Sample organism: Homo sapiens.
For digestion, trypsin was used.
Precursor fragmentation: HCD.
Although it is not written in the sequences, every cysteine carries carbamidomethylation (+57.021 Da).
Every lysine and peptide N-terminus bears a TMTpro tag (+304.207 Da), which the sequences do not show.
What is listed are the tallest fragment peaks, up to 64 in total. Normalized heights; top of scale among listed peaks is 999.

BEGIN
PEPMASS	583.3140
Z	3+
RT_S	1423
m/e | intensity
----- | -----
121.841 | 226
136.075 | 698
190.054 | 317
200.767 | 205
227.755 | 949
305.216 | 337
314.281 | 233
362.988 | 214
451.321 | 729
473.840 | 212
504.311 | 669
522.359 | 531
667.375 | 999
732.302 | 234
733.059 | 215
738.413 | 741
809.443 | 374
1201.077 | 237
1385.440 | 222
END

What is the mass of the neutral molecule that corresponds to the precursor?
It is 1746.920 Da, since (m/z − 1.00728) × 3 gives that value.

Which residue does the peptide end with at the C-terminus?
K, lysine.

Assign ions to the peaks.
m/z 451.321: y1
m/z 522.359: y2
m/z 504.311: b3
m/z 667.375: b4
m/z 738.413: b5
m/z 809.443: b6
m/z 136.075: Imm-Y
m/z 305.216: cleaved tag

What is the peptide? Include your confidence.
AGAYAACQEAK, probability 99%

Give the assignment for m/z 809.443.
At m/z 809.443: b6, corresponding to the first 6 residues (AGAYAA), charge 1+.